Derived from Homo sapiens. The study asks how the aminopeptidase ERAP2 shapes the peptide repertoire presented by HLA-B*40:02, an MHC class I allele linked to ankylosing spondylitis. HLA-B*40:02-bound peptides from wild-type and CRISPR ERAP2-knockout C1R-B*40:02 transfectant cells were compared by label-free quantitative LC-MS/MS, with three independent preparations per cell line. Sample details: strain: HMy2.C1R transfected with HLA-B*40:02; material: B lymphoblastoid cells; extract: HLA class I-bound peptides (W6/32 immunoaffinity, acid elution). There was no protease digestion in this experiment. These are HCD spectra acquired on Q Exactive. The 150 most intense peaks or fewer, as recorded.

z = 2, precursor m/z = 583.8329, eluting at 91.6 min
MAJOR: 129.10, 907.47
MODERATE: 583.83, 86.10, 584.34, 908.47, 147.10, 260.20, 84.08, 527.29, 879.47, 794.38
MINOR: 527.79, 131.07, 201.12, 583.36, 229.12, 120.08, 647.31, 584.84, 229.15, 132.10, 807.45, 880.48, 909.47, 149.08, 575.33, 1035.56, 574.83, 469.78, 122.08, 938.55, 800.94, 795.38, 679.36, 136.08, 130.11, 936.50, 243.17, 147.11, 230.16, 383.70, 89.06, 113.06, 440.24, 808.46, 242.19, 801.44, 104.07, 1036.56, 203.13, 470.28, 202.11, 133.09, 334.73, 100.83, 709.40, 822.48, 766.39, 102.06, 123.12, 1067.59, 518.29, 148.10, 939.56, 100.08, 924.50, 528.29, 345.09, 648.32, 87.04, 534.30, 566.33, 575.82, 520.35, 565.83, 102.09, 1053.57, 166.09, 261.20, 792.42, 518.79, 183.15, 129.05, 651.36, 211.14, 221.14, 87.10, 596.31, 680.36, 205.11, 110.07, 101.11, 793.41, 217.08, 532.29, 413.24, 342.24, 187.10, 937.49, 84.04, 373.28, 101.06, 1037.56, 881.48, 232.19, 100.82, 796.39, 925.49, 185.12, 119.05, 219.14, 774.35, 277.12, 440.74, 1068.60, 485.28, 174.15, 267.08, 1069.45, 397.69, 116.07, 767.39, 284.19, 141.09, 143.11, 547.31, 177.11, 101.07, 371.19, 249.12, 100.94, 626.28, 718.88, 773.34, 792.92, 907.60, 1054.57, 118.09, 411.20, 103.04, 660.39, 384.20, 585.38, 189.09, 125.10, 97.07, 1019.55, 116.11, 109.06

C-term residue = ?
Leucine or isoleucine [L/I].

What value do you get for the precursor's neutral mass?
A neutral mass of 1165.651 Da follows from (m/z − 1.00728) × 2.

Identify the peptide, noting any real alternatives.
  VEFRDFLKI - high, 99%

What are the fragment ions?
84.04 imm(E-H2O); 84.08 imm(K-NH3); 86.10 imm(L/I); 87.10 imm(L/I) M+1; 101.11 imm(K); 102.06 imm(E); 120.08 imm(F); 132.10 y1; 201.12 a2; 229.12 b2; 242.19 y2-H2O; 243.17 y2-NH3; 260.20 y2; 261.20 y2 M+1; 373.28 y3; 397.69 b6(2+); 469.78 y7(2+); 470.28 y7(2+) M+1; 518.29 b8(2+); 518.79 b8(2+) M+1; 520.35 y4; 532.29 b4; 534.30 y8(2+); 574.83 p-H2O(2+); 575.33 p-NH3(2+); 575.82 p-NH3(2+) M+1; 583.83 p(2+); 584.34 p(2+) M+1; 584.84 p(2+) M+2; 647.31 b5; 648.32 b5 M+1; 766.39 a6; 767.39 a6 M+1; 794.38 b6; 795.38 b6 M+1; 796.39 b6 M+2; 879.47 a7; 880.48 a7 M+1; 881.48 a7 M+2; 907.47 b7; 908.47 b7 M+1; 909.47 b7 M+2; 938.55 y7; 939.56 y7 M+1; 1035.56 b8; 1036.56 b8 M+1; 1037.56 b8 M+2; 1067.59 y8; 1068.60 y8 M+1

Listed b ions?
b2, b4, b5, b6, b7 and b8.